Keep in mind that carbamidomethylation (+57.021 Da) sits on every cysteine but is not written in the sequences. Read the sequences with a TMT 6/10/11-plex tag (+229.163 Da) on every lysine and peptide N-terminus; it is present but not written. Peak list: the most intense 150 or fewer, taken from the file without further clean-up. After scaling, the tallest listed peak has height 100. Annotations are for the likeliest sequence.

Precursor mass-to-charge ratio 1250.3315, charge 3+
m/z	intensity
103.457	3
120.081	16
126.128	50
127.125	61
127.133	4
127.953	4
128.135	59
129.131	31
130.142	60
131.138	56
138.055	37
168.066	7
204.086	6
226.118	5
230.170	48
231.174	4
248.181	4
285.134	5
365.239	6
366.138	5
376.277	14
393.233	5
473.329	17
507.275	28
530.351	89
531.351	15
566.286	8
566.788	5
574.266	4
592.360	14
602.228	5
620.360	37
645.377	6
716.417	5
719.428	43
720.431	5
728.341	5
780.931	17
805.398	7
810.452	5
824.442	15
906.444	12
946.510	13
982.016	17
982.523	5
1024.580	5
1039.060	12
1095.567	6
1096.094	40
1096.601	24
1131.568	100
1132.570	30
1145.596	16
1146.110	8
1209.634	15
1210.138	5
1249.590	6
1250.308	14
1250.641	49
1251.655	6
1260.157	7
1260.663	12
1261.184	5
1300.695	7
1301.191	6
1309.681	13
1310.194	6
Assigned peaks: y1 +K = 376.277 | y2 +P = 473.329 | y3 +G = 530.351 | y4 +D = 645.377 | y5 +C = 805.398 | y6 +T = 906.444 | y8 +PQ = 1131.568 | y8^2 = 566.286 | b1 +Y = 393.233 | b2 +N = 507.275 | b3 +I = 620.360 | b4 +V = 719.428 | b8^2 = 716.417 | b9^2 +E = 780.931 | b10^2 +S = 824.442 | b12^2 +PF = 946.510 | b13^2 +A = 982.016 | b15^2 +LD = 1096.094 | b17^2 +VQ = 1209.634 | b18^2 +T = 1260.157 | b19-H2O^2 = 1300.695 | a1 = 365.239 | a3 = 592.360 | internal PQ = 226.118 | immonium F = 120.081 | tag ion = 230.170 | reporter = 126.128 | reporter = 127.125 | reporter = 127.133 | reporter = 128.135 | reporter = 129.131 | reporter = 130.142 | reporter = 131.138 | tag ion+i = 231.174 | y3+i = 531.351 | y8^2+i = 566.788 | b4+i = 720.431 | b13^2+i = 982.523 | b15^2+i = 1096.601 | y8+i = 1132.570 | b17^2+i = 1210.138 | b18^2+i = 1260.663 | b19-H2O^2+i = 1301.191
Leading candidate: YNIVPEKEESPFALDVQTVPQTCDGPK
Match confidence: 99%
Not ruled out: n/a
PTMs: only the fixed ones | Elemental formula: C159[13C]12H269N36[15N]3O52S | Calculated monoisotopic mass: 3747.9638 Da | Precursor mass error: +2.4 ppm | Explained intensity: 81% | Cleavages seen: 19 of 26 | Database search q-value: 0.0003 | Taxon: Felis catus | Order not fixed by the main ion series: P5-E8, P11-F12, L14-D15, V16-Q17, P20-Q21

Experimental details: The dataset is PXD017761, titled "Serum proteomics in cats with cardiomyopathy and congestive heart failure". Source species: Felis catus. Conditions of this sample: material: serum. Proteins were proteolysed with trypsin. Measured on Q Exactive.